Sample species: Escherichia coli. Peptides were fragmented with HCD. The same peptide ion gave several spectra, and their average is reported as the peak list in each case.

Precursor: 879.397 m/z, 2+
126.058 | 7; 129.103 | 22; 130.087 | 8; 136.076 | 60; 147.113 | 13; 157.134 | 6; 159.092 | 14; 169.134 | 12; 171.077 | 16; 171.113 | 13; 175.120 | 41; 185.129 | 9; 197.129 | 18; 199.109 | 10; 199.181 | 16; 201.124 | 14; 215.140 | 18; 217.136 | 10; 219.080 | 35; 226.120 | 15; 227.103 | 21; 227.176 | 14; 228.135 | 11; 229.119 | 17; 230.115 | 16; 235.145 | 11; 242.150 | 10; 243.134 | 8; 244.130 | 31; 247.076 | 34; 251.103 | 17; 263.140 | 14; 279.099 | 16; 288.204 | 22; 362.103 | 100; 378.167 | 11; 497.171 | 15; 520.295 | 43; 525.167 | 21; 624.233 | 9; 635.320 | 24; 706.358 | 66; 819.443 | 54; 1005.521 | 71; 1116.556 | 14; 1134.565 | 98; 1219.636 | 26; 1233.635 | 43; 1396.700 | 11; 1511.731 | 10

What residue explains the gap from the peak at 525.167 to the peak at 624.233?
Gap: 99.066 | Match: valine (V) | Residue mass: 99.068

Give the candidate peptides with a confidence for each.
DMDYVEWLADTMIR - 99%

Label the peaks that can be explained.
- b3, 362.10
- y9, 1134.57
- y8, 1005.52
- y6, 706.36
- immonium Y, 136.08
- y7, 819.44
- y4, 520.30
- y10, 1233.64
- y1, 175.12
- a2, 219.08
- b2, 247.08
- y5, 635.32
- y2, 288.20
- b4, 525.17
- internal-VE, 229.12
- internal-DY-CO, 251.10
- internal-DY, 279.10
- a4, 497.17
- internal-VE-CO, 201.12
- immonium W, 159.09
- y9-H2O, 1116.56
- internal-YV, 263.14
- internal-YV-CO, 235.15
- y11, 1396.70
- internal-DYV, 378.17
- y12, 1511.73
- internal-LA, 185.13
- b5, 624.23
- internal-LA-CO, 157.13

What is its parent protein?
Protease 3 (ptrA, P05458), residues 408 to 421.

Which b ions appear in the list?
b2, b3, b4 and b5.

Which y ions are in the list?
y1, y2, y4, y5, y6, y7, y8, y9, y10, y11 and y12.

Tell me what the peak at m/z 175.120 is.
Ion: y1. m/z: 175.120. Corresponds to the last residue (R), charge 1+.